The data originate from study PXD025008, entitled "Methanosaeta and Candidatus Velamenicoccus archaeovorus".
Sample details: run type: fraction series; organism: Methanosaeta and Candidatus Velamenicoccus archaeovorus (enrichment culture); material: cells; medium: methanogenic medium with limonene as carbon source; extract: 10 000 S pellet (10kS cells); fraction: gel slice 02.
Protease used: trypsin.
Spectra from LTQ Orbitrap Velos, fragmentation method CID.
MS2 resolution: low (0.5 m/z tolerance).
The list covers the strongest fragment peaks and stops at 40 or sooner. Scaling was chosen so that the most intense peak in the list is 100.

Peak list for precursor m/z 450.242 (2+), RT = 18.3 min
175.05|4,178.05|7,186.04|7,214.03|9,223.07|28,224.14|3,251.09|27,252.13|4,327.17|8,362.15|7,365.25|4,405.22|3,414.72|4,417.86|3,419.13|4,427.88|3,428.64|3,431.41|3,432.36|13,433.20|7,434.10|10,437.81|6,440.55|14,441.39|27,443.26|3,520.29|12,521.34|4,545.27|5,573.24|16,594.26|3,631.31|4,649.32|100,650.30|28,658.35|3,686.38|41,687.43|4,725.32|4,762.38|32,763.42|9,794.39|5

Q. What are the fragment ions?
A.
175.05 → y1
419.13 → y3
520.29 → y4
649.32 → y5
762.38 → y6
251.09 → b2
594.26 → b5
725.32 → b6
631.31 → y5-H2O
362.15 → b3-H2O
223.07 → a2
441.39 → prec-H2O^2
521.34 → y4 13C
650.30 → y5 13C
763.42 → y6 13C

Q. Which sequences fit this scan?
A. HIETIMR
Est. probability: 99%